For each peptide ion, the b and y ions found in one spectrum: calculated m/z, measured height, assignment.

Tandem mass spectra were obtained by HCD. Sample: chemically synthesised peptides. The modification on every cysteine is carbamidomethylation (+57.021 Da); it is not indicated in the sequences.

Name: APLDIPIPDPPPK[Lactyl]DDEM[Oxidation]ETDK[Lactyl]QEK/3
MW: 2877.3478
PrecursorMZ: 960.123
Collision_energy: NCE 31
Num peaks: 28
147.1128 73 y1
169.0972 16 b2
276.1554 14 y2
282.1812 5 b3
360.1821 4 y5++
397.2082 79 b4
404.2140 26 y3
475.2273 6 y7++
510.2922 69 b5
604.3301 24 y4
613.2663 2 y9++
719.3570 31 y5
720.4291 59 b7
817.4818 10 b8
820.4047 35 y6
876.8776 11 y13++
925.4041 57 y14++
932.5088 62 b9
949.4473 13 y7
965.4611 2 b17++
973.9304 100 y15++
1029.5615 5 b10
1079.9702 15 y17++
1096.4827 19 y8
1223.6670 3 b12
1340.5522 5 y10
1455.5791 15 y11
1655.6953 2 y12

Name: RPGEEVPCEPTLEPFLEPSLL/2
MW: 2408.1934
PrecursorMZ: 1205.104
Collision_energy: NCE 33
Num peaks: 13
245.1860 32 y2
254.1611 15 b2
332.2180 17 y3
429.2708 95 y4
569.2678 22 b5
576.2611 9 b10++
668.3362 52 b6
747.8483 12 b13++
1054.4623 64 b9
1365.6467 18 b12
1494.6893 100 b13
1851.8945 14 b16
1980.9371 34 b17

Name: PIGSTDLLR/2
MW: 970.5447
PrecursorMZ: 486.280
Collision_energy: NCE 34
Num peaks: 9
175.1190 32 y1
211.1441 10 b2
268.1656 4 b3
288.2030 4 y2
401.2871 16 y3
516.3140 3 y4
704.3937 9 y6
761.4152 100 y7
874.4993 35 y8

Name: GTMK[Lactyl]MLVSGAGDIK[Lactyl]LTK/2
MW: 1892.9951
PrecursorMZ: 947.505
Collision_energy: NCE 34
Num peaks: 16
147.1128 19 y1
248.1605 12 y2
290.1169 8 b3
361.2445 16 y3
490.2330 18 b4
561.3607 44 y4
621.2735 13 b5
674.4447 22 y5
734.3575 7 b6
846.4931 25 y7
917.5302 12 y8
974.5517 50 y9
1061.5837 100 y10
1160.6521 51 y11
1273.7362 35 y12
1404.7767 28 y13

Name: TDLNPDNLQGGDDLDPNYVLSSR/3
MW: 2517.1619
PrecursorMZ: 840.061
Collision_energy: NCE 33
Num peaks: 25
175.1190 7 y1
217.0819 11 b2
262.1510 4 y2
330.1660 7 b3
349.1830 14 y3
444.2089 10 b4
462.2671 30 y4
468.2509 16 y8++
541.2617 2 b5
561.3355 21 y5
656.2886 3 b6
724.3988 18 y6
770.3315 4 b7
838.4418 15 y7
883.4156 8 b8
935.4945 100 y8
1011.4742 2 b9
1050.5215 23 y9
1068.4956 1 b10
1163.6055 4 y10
1278.6324 2 y11
1355.5709 2 b13
1393.6594 1 y12
1450.6809 1 y13
1507.7023 7 y14

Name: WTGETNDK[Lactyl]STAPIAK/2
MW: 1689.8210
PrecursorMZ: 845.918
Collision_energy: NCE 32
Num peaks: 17
147.1128 22 y1
218.1499 41 y2
288.1343 35 b2
331.2340 2 y3
428.2867 100 y4
474.1983 6 b4
499.3239 18 y5
600.3715 11 y6
632.2780 1 b11++
673.8436 2 y12++
687.4036 39 y7
752.8781 1 y14++
804.3159 1 b7
887.5197 12 y8
1002.5466 9 y9
1004.4319 1 b8
1217.6372 1 y11

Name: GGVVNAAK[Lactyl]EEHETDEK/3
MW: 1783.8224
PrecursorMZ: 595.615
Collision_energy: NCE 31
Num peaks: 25
115.0502 1 b2
147.1128 98 y1
214.1186 100 b3
276.1554 32 y2
311.1400 7 y5++
313.1870 16 b4
379.6694 6 y6++
391.1823 19 y3
427.2299 5 b5
444.1907 4 y7++
492.2300 6 y4
498.2671 40 b6
514.2563 4 b10++
608.7700 6 y9++
621.2726 16 y5
644.2886 21 y10++
679.8071 33 y11++
736.8286 36 y12++
758.3315 4 y6
786.3629 36 y13++
835.8970 11 y14++
887.3741 10 y7
898.4629 2 b9
1016.4167 23 y8
1216.5328 11 y9

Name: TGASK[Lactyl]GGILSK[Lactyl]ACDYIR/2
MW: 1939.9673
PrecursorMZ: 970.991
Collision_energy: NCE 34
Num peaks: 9
159.0764 31 b2
175.1190 100 y1
230.1135 18 b3
288.2030 14 y2
317.1456 13 b4
451.2664 48 y3
566.2933 12 y4
1367.6987 29 y11
1424.7202 84 y12

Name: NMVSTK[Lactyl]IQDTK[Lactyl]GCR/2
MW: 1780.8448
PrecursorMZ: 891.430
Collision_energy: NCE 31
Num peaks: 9
175.1190 100 y1
246.0907 81 b2
345.1591 39 b3
392.1711 7 y3
432.1911 21 b4
733.3549 4 b6
846.4390 7 b7
1437.7002 4 y11
1447.7097 2 b12

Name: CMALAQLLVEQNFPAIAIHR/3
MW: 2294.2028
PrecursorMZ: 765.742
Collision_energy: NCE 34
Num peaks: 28
175.1190 15 y1
292.0784 23 b2
312.1779 12 y2
363.1155 48 b3
389.2401 10 y7++
425.2619 7 y3
462.7743 1 y8++
476.1996 7 b4
496.2990 19 y4
547.2367 7 b5
609.3831 10 y5
648.3464 1 y11++
675.2953 11 b6
680.4202 11 y6
697.8806 1 y12++
754.4226 2 y13++
777.4730 100 y7
788.3793 17 b7
901.4634 7 b8
910.5125 1 y16++
924.5414 23 y8
1000.5318 2 b9
1038.5844 26 y9
1166.6429 19 y10
1295.6855 31 y11
1394.7539 19 y12
1507.8380 8 y13
1620.9220 3 y14

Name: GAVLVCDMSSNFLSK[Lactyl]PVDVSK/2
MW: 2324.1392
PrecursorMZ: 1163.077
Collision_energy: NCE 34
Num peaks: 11
147.1128 12 y1
228.1343 75 b3
234.1448 18 y2
333.2133 10 y3
341.2183 31 b4
440.2867 8 b5
448.2402 27 y4
644.3614 100 y6
844.4775 11 y7
931.5095 15 y8
1044.5935 7 y9